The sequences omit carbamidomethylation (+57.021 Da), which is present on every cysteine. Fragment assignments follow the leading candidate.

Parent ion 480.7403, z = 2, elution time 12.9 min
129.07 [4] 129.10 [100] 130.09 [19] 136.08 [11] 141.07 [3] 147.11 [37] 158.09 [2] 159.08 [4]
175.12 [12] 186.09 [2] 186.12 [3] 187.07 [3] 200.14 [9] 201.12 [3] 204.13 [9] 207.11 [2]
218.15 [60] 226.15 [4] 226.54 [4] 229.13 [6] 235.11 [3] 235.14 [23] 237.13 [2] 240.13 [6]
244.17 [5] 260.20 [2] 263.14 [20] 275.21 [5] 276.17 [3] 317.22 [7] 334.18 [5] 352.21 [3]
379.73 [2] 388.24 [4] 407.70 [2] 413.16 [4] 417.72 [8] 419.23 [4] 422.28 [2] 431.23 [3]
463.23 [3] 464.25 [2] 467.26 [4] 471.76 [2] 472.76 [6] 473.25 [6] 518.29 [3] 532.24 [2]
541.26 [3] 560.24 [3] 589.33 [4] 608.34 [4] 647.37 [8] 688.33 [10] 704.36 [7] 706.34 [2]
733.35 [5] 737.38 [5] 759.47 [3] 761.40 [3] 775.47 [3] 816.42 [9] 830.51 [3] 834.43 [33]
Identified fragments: 147.11 is y(1)+ +K; 218.15 is y(2)+ +A; 419.23 is y(4)+ +NS; 518.29 is y(5)+ +V; 589.33 is y(6)+ +A; 704.36 is y(7)+ +D; 129.07 is b(2)+ +AG; 129.10 is y(1)-H2O+; 130.09 is y(1)-NH3+; 200.14 is y(2)-H2O+; 201.12 is y(2)-NH3+; 407.70 is y(8)-H2O++; 229.13 is a(3)+
Likeliest peptide: AGQDAVNSAK
Posterior probability: 99%
Elemental formula: C38H65N13O16
Theoretical neutral mass: 959.4672 Da
Intensity explained: 47%
Bond coverage: 7 of 9
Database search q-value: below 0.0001
Species: Fervidobacterium pennivorans
Cleavage: one end was not made by the enzyme
Order not fixed by the main ion series: A1-G2, N7-S8

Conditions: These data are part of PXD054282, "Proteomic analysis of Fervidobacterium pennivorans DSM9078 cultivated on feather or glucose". The sample comes from Fervidobacterium pennivorans DSM 9078. The sample: strain: DSM 9078; genome: CP003260. The peptides come from proteins digested with trypsin. Run on Orbitrap Exploris 480.